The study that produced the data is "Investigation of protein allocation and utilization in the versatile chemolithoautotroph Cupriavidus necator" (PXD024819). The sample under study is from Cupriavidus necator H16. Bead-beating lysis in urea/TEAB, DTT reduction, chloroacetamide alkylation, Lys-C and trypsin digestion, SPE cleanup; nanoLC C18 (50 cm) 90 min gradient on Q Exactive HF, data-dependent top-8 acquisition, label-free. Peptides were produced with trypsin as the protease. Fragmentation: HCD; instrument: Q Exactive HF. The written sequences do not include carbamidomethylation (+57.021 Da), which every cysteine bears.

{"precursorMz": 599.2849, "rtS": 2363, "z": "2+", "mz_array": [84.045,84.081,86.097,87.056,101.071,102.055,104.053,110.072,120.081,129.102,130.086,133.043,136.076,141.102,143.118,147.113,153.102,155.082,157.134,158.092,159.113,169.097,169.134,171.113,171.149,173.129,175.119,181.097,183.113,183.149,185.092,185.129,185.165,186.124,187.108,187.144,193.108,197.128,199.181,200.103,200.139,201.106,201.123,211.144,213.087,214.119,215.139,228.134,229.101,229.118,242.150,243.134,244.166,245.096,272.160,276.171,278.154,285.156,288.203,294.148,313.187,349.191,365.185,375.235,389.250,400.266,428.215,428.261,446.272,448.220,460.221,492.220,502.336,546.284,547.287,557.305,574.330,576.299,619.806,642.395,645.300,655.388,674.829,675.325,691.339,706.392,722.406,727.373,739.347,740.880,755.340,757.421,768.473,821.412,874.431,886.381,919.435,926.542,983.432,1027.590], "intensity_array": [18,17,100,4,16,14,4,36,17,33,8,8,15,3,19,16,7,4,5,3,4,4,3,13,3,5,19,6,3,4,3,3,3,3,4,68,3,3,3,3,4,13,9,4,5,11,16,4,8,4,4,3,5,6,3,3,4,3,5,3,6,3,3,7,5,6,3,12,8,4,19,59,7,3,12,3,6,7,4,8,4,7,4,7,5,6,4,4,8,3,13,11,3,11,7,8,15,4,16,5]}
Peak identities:
mz,ion
147.113,y1 +K
294.148,y2 +M[Oxidation]
365.185,y3 +A
755.340,y6 +FQD
886.381,y7 +M
983.432,y8 +P
492.220,y8(2+)
215.139,b2 +TL
129.102,y1-H2O
130.086,y1-NH3
691.339,y6-CH4SO
919.435,y8-CH4SO
460.221,y8-CH4SO(2+)
197.128,b2-H2O
187.144,a2
84.045,imm Q-NH3
84.081,imm K-NH3
86.097,imm L/I
101.071,imm Q
104.053,imm M
120.081,imm F
Possible sequences:
  TLPMFQDAM[Oxidation]K	0.50
  TLPM[Oxidation]FQDAMK	0.50
Same sequence; the site is what is uncertain.
Protein: Small ribosomal subunit protein uS2 (rpsB, Q0KA16) | Location: 45-54 | Precursor neutral mass: 1196.555 Da
Further peaks fit a co-eluting peptide: FKGDVPTEVDGM[Oxidation]LTLR (3+), giving y1 175.119, b2 276.171, y2 288.203, y3 389.250, b4 448.220, y4 502.336, b5 547.287, y6 706.392, b8 874.431